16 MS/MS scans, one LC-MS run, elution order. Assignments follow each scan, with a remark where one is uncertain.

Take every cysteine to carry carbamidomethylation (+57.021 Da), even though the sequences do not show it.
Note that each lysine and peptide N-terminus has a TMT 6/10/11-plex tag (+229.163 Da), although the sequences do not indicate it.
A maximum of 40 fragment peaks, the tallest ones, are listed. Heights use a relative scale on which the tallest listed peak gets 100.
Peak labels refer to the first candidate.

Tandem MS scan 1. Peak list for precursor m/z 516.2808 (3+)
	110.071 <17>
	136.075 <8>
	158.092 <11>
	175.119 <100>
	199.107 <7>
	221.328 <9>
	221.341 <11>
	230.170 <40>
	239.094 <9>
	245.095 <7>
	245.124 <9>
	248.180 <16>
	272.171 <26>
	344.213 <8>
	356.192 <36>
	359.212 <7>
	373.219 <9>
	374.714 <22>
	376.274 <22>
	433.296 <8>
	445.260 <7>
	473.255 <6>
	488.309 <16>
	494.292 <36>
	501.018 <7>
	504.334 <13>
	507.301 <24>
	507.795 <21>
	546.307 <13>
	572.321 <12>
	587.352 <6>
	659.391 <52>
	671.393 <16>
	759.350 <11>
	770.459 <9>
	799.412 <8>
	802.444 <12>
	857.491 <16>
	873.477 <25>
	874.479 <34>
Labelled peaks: 230.170 [tag ion], 359.212 [b1], 374.714 [y5²⁺], 376.274 [y1], 433.296 [y2], 504.334 [y3], 799.412 [b6]
Leading candidate: EPGQASPM[Oxidation]AGK
Est. probability: 0.90
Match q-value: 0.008
Protein: Molecular chaperone DnaJ (DQK91_11730, A0A6P1ZF65)
Probably mixed in: GGEVVVSR/2 at m/z 516.31, with 175.119 [y1], 344.213 [b2], 473.255 [b3], 572.321 [b4], 671.393 [b5], 770.459 [b6], 857.491 [b7]

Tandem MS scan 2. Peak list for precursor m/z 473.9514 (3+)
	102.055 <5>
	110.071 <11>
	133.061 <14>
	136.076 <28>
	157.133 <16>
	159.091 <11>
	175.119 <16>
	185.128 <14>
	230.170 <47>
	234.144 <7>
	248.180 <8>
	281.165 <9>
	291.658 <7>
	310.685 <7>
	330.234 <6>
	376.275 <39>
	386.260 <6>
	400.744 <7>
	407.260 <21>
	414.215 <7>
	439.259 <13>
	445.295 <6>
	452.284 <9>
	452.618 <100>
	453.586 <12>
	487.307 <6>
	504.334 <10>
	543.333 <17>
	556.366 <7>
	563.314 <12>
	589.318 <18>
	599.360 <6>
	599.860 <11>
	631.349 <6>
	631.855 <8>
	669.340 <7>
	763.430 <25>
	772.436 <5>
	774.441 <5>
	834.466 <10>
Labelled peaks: 102.055 [imm. E], 230.170 [tag ion], 310.685 [y3²⁺], 376.275 [y1], 400.744 [b5²⁺], 407.260 [y5-CH4SO²⁺], 439.259 [y5²⁺], 452.618 [prec-CH4SO³⁺], 543.333 [b3], 556.366 [y3-CH4SO]
Leading candidate: ALETRPM[Oxidation]K
Est. probability: 0.90
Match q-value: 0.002
Protein: sulfate adenylyltransferase (sat, A0A6P1ZKR7)

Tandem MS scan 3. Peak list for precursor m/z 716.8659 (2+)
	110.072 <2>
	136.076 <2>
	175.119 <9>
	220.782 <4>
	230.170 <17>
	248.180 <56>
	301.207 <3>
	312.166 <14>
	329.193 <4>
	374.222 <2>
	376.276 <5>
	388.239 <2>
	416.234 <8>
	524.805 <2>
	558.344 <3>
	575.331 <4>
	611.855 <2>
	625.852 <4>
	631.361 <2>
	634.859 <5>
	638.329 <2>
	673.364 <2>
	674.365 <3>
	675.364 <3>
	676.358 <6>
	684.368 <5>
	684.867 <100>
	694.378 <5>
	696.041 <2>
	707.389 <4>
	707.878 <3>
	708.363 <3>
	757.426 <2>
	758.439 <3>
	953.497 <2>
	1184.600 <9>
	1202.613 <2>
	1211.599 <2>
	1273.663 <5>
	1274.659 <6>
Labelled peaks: 110.072 [imm. H], 175.119 [y1], 230.170 [tag ion], 301.207 [b1], 388.239 [a2], 416.234 [b2], 676.358 [b4], 684.867 [prec-CH4SO²⁺], 708.363 [prec-NH3²⁺], 757.426 [b5-H2O], 953.497 [y9-CH4SO]
Leading candidate: ADM[Oxidation]IVMGTHGR
Est. probability: 0.90
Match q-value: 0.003
Protein: Universal stress protein (DQK91_14600, A0A6P1ZEU8)

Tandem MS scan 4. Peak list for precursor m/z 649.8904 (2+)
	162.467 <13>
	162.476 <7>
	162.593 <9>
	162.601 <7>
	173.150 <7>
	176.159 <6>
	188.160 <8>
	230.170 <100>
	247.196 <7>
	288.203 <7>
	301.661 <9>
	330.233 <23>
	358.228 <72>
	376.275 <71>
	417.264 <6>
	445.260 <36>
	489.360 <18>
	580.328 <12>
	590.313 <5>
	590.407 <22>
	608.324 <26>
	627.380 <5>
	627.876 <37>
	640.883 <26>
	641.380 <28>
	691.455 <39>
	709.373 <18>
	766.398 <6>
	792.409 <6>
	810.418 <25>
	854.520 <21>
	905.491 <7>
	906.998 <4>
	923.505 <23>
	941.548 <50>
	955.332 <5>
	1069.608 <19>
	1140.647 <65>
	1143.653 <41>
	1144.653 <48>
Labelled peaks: 230.170 [tag ion], 330.233 [a1], 358.228 [b1], 376.275 [y1], 417.264 [a2], 445.260 [b2], 489.360 [y2], 580.328 [a3], 590.313 [b3-H2O], 590.407 [y3], 608.324 [b3], 640.883 [prec-H2O²⁺], 641.380 [prec-NH3²⁺], 691.455 [y4], 709.373 [b4], 792.409 [b5-H2O], 810.418 [b5], 854.520 [y5], 905.491 [b6-H2O], 923.505 [b6], 941.548 [y6]
Leading candidate: QSYTTIK
Est. probability: 0.99
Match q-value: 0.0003
Protein: Large ribosomal subunit protein bL21 (rplU, A0A6P1ZKK3)

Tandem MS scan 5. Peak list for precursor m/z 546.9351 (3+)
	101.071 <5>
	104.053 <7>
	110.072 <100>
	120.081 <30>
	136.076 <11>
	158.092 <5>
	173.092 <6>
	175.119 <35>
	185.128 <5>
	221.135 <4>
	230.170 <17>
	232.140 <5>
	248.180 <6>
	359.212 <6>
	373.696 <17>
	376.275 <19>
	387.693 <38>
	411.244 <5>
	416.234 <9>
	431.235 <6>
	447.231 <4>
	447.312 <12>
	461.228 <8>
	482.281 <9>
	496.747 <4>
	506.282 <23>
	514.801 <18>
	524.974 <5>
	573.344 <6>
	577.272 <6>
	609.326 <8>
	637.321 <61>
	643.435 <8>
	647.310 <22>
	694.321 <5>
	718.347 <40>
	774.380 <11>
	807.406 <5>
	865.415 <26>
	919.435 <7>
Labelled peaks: 101.071 [imm. Q], 104.053 [imm. M], 110.072 [imm. H], 120.081 [imm. F], 158.092 [y1-NH3], 175.119 [y1], 230.170 [tag ion], 359.212 [b1], 387.693 [b4²⁺], 431.235 [y3], 461.228 [b5²⁺], 496.747 [b6²⁺], 506.282 [b2], 609.326 [a3], 637.321 [b3], 647.310 [y5], 718.347 [y6], 774.380 [b4], 865.415 [y7]
Leading candidate: EFMHFASEQQR
Est. probability: 0.99
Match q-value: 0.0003
Protein: D-galactarate dehydratase (DQK91_14340, A0A6P1ZDD1)

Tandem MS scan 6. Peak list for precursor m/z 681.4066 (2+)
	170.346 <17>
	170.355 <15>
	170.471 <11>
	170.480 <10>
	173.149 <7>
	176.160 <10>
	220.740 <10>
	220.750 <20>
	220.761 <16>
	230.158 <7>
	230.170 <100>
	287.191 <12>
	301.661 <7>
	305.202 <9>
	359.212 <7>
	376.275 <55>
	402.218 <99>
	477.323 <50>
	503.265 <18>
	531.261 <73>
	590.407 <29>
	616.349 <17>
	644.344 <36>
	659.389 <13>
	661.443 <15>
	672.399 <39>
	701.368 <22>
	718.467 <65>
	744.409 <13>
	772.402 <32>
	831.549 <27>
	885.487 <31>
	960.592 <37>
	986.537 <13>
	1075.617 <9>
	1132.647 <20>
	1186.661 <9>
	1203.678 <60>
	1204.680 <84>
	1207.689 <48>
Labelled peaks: 230.170 [tag ion], 287.191 [b1], 376.275 [y1], 402.218 [b2], 477.323 [y2], 503.265 [a3], 531.261 [b3], 590.407 [y3], 616.349 [a4], 644.344 [b4], 661.443 [y4], 672.399 [prec-H2O²⁺], 701.368 [b5], 718.467 [y5], 744.409 [a6], 772.402 [b6], 831.549 [y6], 885.487 [b7], 960.592 [y7], 986.537 [b8], 1075.617 [y8]
Leading candidate: GDEIGALTK
Est. probability: 0.99
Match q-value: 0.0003

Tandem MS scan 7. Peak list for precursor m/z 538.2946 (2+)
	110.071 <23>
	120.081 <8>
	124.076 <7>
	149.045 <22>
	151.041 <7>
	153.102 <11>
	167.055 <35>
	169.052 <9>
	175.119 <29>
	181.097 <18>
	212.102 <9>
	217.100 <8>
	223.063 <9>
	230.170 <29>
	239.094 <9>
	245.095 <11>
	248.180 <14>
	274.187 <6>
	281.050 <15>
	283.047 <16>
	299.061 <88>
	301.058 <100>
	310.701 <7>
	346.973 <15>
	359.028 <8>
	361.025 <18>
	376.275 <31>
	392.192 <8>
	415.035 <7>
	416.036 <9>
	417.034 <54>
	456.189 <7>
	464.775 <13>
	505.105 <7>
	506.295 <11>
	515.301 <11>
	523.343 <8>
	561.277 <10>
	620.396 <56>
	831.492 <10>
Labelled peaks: 175.119 [y1], 230.170 [tag ion], 515.301 [b3], 561.277 [y4]
Leading candidate: LGDWAER
Est. probability: 0.80

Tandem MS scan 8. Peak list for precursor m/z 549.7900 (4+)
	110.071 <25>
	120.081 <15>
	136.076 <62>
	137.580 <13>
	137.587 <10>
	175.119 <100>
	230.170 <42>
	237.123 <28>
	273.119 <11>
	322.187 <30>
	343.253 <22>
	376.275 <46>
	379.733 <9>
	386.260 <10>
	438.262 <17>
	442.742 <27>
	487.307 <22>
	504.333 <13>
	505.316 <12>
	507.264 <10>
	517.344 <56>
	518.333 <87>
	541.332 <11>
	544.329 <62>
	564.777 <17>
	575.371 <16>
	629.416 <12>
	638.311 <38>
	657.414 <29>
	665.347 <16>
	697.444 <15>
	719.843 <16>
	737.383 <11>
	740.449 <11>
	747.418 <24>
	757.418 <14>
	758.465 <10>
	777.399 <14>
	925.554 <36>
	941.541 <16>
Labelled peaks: 110.071 [imm. H], 120.081 [imm. F], 136.076 [imm. Y], 230.170 [tag ion], 376.275 [y1], 386.260 [b2], 442.742 [y6²⁺], 487.307 [b3], 504.333 [y2], 507.264 [y7²⁺], 544.329 [b4], 564.777 [y8²⁺], 575.371 [y3], 629.416 [a5], 638.311 [y9²⁺], 657.414 [b5], 719.843 [y10²⁺], 740.449 [b6-H2O], 747.418 [y5], 758.465 [b6]
Leading candidate: GVTGLTYFDEHGDAQK
Est. probability: 0.99
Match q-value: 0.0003

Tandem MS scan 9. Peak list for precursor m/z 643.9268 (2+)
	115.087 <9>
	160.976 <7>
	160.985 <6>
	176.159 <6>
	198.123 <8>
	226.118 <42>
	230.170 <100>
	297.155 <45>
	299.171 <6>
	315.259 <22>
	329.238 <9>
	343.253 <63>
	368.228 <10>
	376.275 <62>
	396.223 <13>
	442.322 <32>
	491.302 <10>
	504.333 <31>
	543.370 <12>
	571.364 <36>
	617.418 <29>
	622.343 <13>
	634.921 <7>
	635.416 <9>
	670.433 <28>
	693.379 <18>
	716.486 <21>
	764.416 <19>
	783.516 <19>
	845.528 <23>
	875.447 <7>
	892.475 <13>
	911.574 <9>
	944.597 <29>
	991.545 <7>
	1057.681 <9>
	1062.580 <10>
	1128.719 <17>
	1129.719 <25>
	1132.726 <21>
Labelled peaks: 230.170 [tag ion], 315.259 [a1], 343.253 [b1], 376.275 [y1], 442.322 [b2], 504.333 [y2], 543.370 [a3], 571.364 [b3], 617.418 [y3], 634.921 [prec-H2O²⁺], 635.416 [prec-NH3²⁺], 670.433 [b4], 716.486 [y4], 783.516 [b5], 845.528 [y5], 911.574 [b6], 944.597 [y6]
Leading candidate: LVEVIQK
Est. probability: 0.99
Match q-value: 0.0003
Protein: OmpH family outer membrane protein (DQK91_20255, A0A6P1ZAS1)

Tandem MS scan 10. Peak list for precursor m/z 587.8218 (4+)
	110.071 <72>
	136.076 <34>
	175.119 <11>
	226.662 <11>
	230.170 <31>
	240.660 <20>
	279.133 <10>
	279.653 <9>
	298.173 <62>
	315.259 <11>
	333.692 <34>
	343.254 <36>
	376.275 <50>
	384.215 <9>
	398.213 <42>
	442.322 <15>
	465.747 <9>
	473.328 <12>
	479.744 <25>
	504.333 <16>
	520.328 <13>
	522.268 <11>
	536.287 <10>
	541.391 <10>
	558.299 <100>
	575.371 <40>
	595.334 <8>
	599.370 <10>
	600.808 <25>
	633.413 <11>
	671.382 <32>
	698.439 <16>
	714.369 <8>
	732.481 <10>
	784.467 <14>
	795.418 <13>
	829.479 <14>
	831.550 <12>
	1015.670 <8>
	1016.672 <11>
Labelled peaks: 110.071 [imm. H], 136.076 [imm. Y], 175.119 [y1], 230.170 [tag ion], 240.660 [b2²⁺], 279.653 [y5²⁺], 298.173 [b3²⁺], 315.259 [a1], 333.692 [b4²⁺], 343.254 [b1], 398.213 [b5²⁺], 479.744 [b6²⁺], 522.268 [b11³⁺], 536.287 [b7²⁺], 558.299 [y5], 595.334 [b3], 600.808 [b8²⁺], 671.382 [y6], 714.369 [b10²⁺], 784.467 [y7], 795.418 [b5]
Leading candidate: IHDAEYLELNHLIPASQR
Est. probability: 0.99
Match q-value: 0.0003
Probably mixed in: IVVLSGK/2 at m/z 587.40, with 376.275 [y1], 442.322 [b2], 520.328 [y3], 541.391 [b3], 633.413 [y4], 732.481 [y5], 831.550 [y6]

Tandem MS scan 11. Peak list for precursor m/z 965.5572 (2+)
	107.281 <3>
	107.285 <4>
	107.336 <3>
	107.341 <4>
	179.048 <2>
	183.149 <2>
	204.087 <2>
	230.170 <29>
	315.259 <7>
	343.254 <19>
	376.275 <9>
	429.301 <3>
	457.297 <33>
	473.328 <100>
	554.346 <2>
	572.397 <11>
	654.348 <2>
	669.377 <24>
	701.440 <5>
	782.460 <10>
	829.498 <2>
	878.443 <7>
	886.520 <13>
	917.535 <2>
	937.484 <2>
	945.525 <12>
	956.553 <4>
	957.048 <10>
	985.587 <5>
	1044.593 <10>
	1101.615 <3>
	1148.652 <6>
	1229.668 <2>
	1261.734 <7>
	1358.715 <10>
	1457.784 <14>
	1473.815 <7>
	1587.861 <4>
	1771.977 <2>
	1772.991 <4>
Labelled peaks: 230.170 [tag ion], 315.259 [a1], 343.254 [b1], 376.275 [y1], 429.301 [a2], 457.297 [b2], 473.328 [y2], 554.346 [b3], 572.397 [y3], 669.377 [b4], 701.440 [y4], 782.460 [b5], 829.498 [y5], 886.520 [y6], 917.535 [a6], 945.525 [b6], 956.553 [prec-H2O²⁺], 957.048 [prec-NH3²⁺], 985.587 [y7], 1044.593 [b7], 1101.615 [b8], 1148.652 [y8], 1229.668 [b9], 1261.734 [y9], 1358.715 [b10], 1457.784 [b11], 1473.815 [y11], 1587.861 [y12]
Leading candidate: LNPDLYVGQEVPK
Est. probability: 0.99
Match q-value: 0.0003
Protein: HlyD family efflux transporter periplasmic adaptor subunit (DQK91_13225, A0A6P1ZES9)

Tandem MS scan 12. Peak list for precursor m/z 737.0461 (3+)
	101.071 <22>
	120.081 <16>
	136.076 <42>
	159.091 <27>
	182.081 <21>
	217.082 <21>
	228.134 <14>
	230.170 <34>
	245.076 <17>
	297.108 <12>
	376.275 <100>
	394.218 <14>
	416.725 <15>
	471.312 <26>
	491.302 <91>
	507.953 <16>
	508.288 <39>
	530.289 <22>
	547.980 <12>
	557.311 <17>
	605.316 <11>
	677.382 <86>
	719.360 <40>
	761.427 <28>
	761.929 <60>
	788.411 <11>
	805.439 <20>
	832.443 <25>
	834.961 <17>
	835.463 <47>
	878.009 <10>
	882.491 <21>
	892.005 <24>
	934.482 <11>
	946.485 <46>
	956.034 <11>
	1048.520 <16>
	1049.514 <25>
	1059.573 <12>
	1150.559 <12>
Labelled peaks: 101.071 [imm. Q], 159.091 [imm. W], 217.082 [internal-TD], 228.134 [internal-NL], 230.170 [tag ion], 245.076 [internal-DE], 376.275 [y1], 394.218 [y4-H2O²⁺], 491.302 [y2], 605.316 [b3], 677.382 [y3], 719.360 [b4], 788.411 [y4-NH3], 805.439 [y4], 832.443 [b5], 882.491 [b6-CH4SO], 934.482 [y5], 946.485 [b6], 1049.514 [y6], 1059.573 [b7], 1150.559 [y7]
Leading candidate: M[Oxidation]LDNLNLTDEQWDK
Est. probability: 0.99
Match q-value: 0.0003

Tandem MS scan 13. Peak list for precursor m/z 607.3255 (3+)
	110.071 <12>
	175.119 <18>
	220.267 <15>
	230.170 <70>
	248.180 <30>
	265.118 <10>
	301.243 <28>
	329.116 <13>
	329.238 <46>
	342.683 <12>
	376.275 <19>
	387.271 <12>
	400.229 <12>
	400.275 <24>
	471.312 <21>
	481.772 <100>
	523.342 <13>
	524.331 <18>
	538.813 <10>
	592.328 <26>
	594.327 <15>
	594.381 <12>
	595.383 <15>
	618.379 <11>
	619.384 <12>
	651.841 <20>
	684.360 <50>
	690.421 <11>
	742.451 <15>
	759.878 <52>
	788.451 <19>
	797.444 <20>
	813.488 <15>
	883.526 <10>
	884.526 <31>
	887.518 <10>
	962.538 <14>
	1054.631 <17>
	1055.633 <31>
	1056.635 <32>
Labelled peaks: 175.119 [y1], 230.170 [tag ion], 400.229 [y4]
Leading candidate: GAEFM[Oxidation]DGILQIGAPR
Est. probability: 0.60
Probably mixed in: VAAFAFK/2 at m/z 606.38, with 376.275 [y1], 400.275 [b2], 471.312 [b3], 523.342 [y2], 594.381 [y3], 618.379 [b4], 883.526 [y6]

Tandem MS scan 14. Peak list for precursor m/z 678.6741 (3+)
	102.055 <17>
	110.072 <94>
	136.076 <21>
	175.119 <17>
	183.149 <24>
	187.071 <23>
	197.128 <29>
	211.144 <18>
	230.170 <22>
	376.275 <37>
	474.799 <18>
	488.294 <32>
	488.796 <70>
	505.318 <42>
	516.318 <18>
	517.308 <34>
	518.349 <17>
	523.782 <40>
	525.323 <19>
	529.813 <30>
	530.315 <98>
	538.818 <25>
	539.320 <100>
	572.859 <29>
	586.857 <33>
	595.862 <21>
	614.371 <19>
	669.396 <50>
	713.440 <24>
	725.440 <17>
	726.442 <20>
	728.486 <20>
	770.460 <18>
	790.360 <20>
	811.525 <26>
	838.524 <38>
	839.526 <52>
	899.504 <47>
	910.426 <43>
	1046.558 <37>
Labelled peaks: 102.055 [imm. E], 110.072 [imm. H], 175.119 [y1], 230.170 [tag ion], 790.360 [b5]
Leading candidate: ENMGELLSMLM[Oxidation]LHDR
Est. probability: 0.30
Could also be: ENMGELLSM[Oxidation]LMLHDR (prob. 0.25)
The site of the modification is ambiguous.

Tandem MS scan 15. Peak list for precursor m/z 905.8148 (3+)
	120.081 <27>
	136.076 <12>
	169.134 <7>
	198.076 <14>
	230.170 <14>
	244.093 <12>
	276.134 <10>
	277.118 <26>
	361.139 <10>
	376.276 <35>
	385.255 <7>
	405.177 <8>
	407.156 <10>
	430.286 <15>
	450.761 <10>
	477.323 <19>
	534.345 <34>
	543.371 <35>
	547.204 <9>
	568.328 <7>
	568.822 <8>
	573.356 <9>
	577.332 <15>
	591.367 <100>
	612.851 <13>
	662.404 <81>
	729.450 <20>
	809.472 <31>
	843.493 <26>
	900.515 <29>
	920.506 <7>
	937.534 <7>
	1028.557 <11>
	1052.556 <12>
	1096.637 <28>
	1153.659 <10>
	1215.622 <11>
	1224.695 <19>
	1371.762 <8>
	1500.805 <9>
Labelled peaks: 120.081 [imm. F], 136.076 [imm. Y], 230.170 [tag ion], 244.093 [internal-DQ], 276.134 [internal-QF], 277.118 [internal-FE], 376.276 [y1], 405.177 [internal-GAFE], 407.156 [internal-YDQ], 430.286 [b2], 477.323 [y2], 534.345 [y3], 543.371 [b3], 573.356 [y4-H2O], 591.367 [y4], 662.404 [y5], 729.450 [b4], 809.472 [y6], 843.493 [b5], 900.515 [b6], 920.506 [y7-NH3], 937.534 [y7], 1052.556 [y8], 1096.637 [b8], 1153.659 [b9], 1215.622 [y9], 1224.695 [b10], 1371.762 [b11], 1500.805 [b12]
Leading candidate: TVLWNGPVGAFEYDQFAGGTK
Est. probability: 0.99
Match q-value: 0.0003
Protein: Phosphoglycerate kinase (pgk, A0A6P1ZLI5)

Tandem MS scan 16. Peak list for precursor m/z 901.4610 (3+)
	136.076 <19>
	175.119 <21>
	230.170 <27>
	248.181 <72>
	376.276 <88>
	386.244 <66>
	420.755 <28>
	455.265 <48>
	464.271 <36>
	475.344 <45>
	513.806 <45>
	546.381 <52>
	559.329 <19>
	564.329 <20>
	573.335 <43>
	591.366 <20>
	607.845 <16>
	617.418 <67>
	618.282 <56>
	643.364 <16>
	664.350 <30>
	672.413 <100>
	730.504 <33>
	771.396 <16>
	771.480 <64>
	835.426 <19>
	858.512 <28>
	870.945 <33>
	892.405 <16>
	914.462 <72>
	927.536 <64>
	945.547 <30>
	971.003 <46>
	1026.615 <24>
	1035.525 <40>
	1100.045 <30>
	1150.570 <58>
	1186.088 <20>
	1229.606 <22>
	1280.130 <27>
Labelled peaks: 136.076 [imm. Y], 230.170 [tag ion], 376.276 [y1], 475.344 [y2], 546.381 [y3], 617.418 [y4], 730.504 [y5], 892.405 [b5]
Leading candidate: DVDWM[Oxidation]SANAYDAAGM[Oxidation]LLAAVK
Est. probability: 0.90
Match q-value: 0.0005

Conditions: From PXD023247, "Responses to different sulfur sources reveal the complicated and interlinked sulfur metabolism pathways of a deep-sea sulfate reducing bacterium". Organism(s): Oceanidesulfovibrio marinus. Conditions of this sample: run type: fraction series; strain: CS1; material: cells. Digested with trypsin. The mass spectrometer used was Q Exactive Plus, with HCD as the fragmentation method.